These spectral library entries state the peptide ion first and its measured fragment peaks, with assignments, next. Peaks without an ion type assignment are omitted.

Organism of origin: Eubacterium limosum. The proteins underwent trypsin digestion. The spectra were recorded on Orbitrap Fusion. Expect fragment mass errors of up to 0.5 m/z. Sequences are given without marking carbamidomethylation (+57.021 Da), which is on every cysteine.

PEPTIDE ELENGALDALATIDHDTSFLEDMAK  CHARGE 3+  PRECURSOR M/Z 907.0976
525.18/1779 [b5-H2O];596.29/1747 [b6-H2O];705.05/867 [y12^2 or b14-H2O^2];761.24/676 [y13^2];
783.67/632 [y22^3];812.09/1826 [y14^2];847.43/3127 [y15^2];881.56/4158 [b17-H2O^2];
939.73/2903 [y17^2];997.12/7158 [y18^2];1053.61/10000 [y19^2];1089.13/2179 [y20^2];
1117.69/6396 [y21^2];1174.59/3130 [y22^2];1239.10/2434 [y23^2]
Est. probability: 0.99

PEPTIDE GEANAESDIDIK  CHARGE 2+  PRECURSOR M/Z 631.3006
375.14/599 [y3];426.14/531 [b5-NH3];602.83/1034 [y11^2];622.28/10000 [prec-H2O^2];
690.35/1598 [y6];819.22/2365 [y7];820.40/409 [y7 iso1];890.33/994 [y8];
1002.41/400 [b10];1115.58/671 [b11]
Est. probability: 0.99

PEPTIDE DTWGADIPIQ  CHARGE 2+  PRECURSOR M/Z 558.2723
217.11/368 [b2];357.19/10000 [y3];358.19/1561 [y3 iso1];460.18/272 [b4];
470.30/2715 [y4];471.27/866 [y4 iso1];531.15/2981 [b5];532.23/1316 [b5 iso1];
585.33/2108 [y5];586.21/810 [y5 iso1];646.20/2998 [b6];647.26/944 [b6 iso1];
713.31/335 [y7];741.26/1250 [b7-H2O];742.28/224 [b7-H2O iso1];759.27/9116 [b7];
760.23/3169 [b7 iso1];969.39/1956 [b9];970.37/760 [b9 iso1]
Est. probability: 0.99

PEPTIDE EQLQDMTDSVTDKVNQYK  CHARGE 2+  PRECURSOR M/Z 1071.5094
596.34/776 [b5-H2O];728.38/728 [b6-NH3];764.99/1124 [y13^2];779.50/2703 [y6];
894.29/871 [y7];943.10/1469 [y16^2];961.29/914 [b8];995.67/1376 [y8];
1048.50/1779 [b9];1049.43/871 [b9 iso1];1062.55/10000 [prec-H2O^2];1181.54/2698 [y10];
1182.70/997 [y10 iso1];1397.87/1870 [y12];1643.64/1296 [y14];1644.80/797 [y14 iso1]
Est. probability: 0.99

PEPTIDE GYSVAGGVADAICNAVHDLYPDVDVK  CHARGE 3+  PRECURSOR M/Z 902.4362
290.01/308 [b3-H2O];389.14/300 [b4-H2O];672.34/1252 [y6];800.26/870 [y23^3];
822.84/803 [y14^2];829.25/1227 [y24^3];835.36/748 [y7];877.51/269 [b10];
879.47/801 [b18^2 or y15^2];914.89/537 [y16^2];972.54/2444 [y17^2];1008.13/6299 [y18^2];
1017.62/1906 [b20^2];1045.41/414 [y9-H2O];1086.23/3882 [y20^2];1114.66/10000 [y21^2];
1150.24/8101 [y22^2];1199.88/1260 [y23^2]
Est. probability: 0.99

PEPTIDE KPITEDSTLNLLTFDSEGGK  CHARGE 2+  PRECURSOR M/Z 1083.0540
477.29/2446 [y5];592.33/2271 [y6];840.37/3711 [y8];968.44/2722 [b9-NH3];
985.40/2544 [b9];1010.08/2529 [b19^2 or y19-H2O^2];1018.90/2891 [y19^2];1074.09/10000 [prec-H2O^2];
1180.55/4602 [y11];1212.45/4343 [b11];1213.43/2744 [b11 iso1];1293.80/3057 [y12];
1325.78/3369 [b12];1326.77/1849 [b12 iso1];1394.85/2269 [y13];1408.87/2147 [b13-H2O];
1481.67/4685 [y14];1596.72/2932 [y15];1688.76/3643 [b15];1689.91/2252 [b15 iso1];
1826.80/2732 [y17]
Est. probability: 0.99